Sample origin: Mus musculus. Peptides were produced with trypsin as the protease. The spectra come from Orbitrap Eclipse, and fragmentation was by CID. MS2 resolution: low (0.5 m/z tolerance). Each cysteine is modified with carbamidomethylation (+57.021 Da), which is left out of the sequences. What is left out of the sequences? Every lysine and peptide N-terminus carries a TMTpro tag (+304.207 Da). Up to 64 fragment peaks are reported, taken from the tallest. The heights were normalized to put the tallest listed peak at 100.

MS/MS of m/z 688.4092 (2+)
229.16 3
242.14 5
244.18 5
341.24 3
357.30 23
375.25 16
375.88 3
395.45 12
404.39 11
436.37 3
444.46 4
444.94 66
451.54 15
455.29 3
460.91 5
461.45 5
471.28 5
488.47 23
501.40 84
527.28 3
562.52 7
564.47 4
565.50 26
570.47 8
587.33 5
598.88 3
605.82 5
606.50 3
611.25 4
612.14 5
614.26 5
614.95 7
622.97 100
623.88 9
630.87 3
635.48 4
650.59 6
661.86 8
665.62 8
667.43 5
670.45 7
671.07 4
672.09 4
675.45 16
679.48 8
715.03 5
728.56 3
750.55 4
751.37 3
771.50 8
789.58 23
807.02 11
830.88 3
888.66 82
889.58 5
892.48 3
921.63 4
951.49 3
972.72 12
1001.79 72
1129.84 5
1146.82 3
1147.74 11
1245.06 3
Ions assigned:
y3: 375.25
y4: 488.47
y5: 587.33
y9: 972.72
b1: 404.39
b3: 562.52
b4: 675.45
b5: 789.58
b6: 888.66
b7: 1001.79
b8: 1129.84
y2-18: 229.16
y3-18: 357.30
y4-17: 471.28
y5-17: 570.47
b5-18: 771.50
precursor-18^2: 679.48
b6+i: 889.58
Hits:
1. VSALNVLQDL [99%]
Modifications: only the fixed ones; Explained intensity: 40%; Bonds covered: 7 of 9; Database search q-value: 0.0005; Protein match: Electrogenic aspartate/glutamate antiporter SLC25A12, mitochondrial (Slc25a12, Q8BH59); Species: Mus musculus; Precursor neutral mass: 1374.804 Da; Cleavage: one end was not made by the enzyme; Order not shown by the fragments: S2-A3, D9-L10